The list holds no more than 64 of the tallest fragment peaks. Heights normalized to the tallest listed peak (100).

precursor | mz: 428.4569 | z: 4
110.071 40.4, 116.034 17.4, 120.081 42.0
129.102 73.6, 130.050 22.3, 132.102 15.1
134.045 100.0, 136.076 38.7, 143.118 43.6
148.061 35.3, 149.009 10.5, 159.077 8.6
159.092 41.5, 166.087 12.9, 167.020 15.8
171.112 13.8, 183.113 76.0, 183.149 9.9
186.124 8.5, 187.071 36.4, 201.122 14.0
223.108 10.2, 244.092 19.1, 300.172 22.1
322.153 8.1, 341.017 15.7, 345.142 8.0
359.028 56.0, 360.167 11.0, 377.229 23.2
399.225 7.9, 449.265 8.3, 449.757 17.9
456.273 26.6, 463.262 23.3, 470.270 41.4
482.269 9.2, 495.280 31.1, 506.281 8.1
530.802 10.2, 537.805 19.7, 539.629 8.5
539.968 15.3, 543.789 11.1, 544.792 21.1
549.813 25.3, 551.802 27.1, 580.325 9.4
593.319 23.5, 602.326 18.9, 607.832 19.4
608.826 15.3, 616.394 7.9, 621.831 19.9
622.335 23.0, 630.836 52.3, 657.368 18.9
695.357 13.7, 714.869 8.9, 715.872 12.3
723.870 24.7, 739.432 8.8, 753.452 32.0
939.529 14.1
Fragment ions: 134.045 -> y1, 616.394 -> b5, 753.452 -> b6, 377.229 -> b6^2+, 939.529 -> b7, 470.270 -> b7^2+, 551.802 -> b8^2+, 602.326 -> b9^2+, 630.836 -> b10^2+, 695.357 -> b11^2+, 723.870 -> b12^2+, 116.034 -> y1-H2O, 593.319 -> b9-H2O^2+, 621.831 -> b10-H2O^2+, 714.869 -> b12-H2O^2+, 244.092 -> GEG internal, 345.142 -> TGEG internal, 110.071 -> imm. H, 120.081 -> imm. F, 136.076 -> imm. Y, 159.092 -> imm. W, 622.335 -> b10-H2O^2+ isotope
Putative peptide: RKAFLHWYTGEGMD (98%)
Modifications: none | Formula: C78H111N21O21S | Monoisotopic mass: 1709.7984 Da | Mass error: +0.0 ppm | Observed mass: 1709.798 Da | Order taken from the database: R1-L5

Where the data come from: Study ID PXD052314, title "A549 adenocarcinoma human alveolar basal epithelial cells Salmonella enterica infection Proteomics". Species listed for the study: Escherichia coli and Homo sapiens. Recorded for this sample: strain: A549; material: cells. Proteolytic digestion was not part of the sample preparation. Spectra from Orbitrap Exploris 480, fragmentation method HCD.